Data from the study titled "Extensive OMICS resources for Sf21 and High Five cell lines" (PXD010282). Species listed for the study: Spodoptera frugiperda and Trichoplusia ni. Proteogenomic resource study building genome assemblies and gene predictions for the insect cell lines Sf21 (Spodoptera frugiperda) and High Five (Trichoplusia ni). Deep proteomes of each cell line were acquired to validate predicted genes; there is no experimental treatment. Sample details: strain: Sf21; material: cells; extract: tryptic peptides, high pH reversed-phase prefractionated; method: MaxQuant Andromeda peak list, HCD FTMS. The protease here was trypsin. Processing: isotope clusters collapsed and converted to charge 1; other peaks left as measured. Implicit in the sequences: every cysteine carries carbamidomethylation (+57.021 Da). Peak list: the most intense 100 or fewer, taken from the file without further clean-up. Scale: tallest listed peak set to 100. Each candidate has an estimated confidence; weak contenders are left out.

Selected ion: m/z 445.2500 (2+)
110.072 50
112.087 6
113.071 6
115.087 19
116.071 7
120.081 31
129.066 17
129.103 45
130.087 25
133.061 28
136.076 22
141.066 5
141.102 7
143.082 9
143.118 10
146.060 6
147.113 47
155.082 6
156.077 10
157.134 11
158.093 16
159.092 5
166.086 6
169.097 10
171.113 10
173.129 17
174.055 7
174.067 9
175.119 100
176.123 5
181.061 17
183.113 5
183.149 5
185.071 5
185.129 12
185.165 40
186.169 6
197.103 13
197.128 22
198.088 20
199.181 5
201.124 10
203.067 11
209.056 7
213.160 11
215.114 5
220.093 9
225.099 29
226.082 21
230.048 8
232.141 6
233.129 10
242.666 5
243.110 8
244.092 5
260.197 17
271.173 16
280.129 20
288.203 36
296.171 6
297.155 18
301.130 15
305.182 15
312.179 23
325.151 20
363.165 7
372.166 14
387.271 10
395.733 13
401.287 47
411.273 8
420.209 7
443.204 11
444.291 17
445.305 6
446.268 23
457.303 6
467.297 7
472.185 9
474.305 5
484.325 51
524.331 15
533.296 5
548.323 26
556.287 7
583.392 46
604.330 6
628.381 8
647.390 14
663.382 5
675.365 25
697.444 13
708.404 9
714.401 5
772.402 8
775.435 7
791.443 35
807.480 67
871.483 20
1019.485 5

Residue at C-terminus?
R = arginine.

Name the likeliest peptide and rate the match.
QNVM[+15.9949]LLR
Certainty: 99%
Other candidates: none

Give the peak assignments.
y1 at 175.119, y2 at 288.203, y3 at 401.287, y4 at 548.323, y5 at 647.390, b2 at 243.110, y1-NH3 at 158.093, y2-NH3 at 271.173, y4-CH4SO at 484.325, y5-CH4SO at 583.392, b2-H2O at 225.099, b2-NH3 at 226.082, b3-NH3 at 325.151, b4-NH3 at 472.185, a2 at 215.114, imm. R-NH3 at 112.087, y1 isotope at 176.123

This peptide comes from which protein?
Condensin complex subunit 2 (LOC118272724, A0A9R0D9D7, Spodoptera frugiperda), residues 523 to 529; it is shared, with other genes numbering 1.

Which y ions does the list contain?
y1, y2, y3, y4 and y5.

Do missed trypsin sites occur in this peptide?
None.

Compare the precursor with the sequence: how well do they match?
That is an error of +0.4 ppm, since the calculated m/z is 445.2498.